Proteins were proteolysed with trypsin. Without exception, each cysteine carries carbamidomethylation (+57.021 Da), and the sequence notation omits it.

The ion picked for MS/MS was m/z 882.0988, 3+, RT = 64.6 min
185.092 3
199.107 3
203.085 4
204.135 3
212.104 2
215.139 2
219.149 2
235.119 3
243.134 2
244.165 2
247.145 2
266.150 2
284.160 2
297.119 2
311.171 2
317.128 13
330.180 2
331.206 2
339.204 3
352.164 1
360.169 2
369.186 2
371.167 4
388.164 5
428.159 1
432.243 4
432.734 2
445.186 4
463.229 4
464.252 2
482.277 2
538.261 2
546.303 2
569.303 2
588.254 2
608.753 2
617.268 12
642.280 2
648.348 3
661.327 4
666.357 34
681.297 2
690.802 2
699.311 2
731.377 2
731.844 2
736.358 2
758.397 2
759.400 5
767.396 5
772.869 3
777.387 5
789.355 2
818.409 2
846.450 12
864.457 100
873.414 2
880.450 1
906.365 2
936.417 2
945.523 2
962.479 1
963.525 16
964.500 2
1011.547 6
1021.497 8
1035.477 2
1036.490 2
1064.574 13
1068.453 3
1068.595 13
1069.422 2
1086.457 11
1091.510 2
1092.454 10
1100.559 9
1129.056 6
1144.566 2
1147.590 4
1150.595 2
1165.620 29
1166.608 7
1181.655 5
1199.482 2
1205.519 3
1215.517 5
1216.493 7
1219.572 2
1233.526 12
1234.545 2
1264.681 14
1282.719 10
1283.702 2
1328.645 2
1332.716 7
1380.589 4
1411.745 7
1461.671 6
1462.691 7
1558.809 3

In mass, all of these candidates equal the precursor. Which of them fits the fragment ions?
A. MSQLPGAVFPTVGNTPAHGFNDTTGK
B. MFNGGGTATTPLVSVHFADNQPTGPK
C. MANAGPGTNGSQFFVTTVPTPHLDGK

Final answer: C, MANAGPGTNGSQFFVTTVPTPHLDGK. The b and y ions that match come to 1 for A, 2 for B and 22 for C.

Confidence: 99%
Assigned peaks:
204.135	y2
432.243	y4
569.303	y5
666.357	y6
767.396	y7
864.457	y8
432.734	y8++
963.525	y9
1064.574	y10
1165.620	y11
1264.681	y12
1411.745	y13
1558.809	y14
1100.559	y21++
1129.056	y22++
203.085	b2
317.128	b3
388.164	b4
445.186	b5
1086.457	b12
1233.526	b13
1380.589	b14
648.348	y6-H2O
846.450	y8-H2O
945.523	y9-H2O
1147.590	y11-H2O
428.159	b5-NH3
1068.453	b12-H2O
1069.422	b12-NH3
1215.517	b13-H2O
1216.493	b13-NH3
1461.671	b15-H2O
360.169	a4
199.107	int. PT
212.104	int. GPG
219.149	int. FV-CO
235.119	int. PH
247.145	int. FV
463.229	int. PHLD
546.303	int. PTPHL
661.327	int. PTPHLD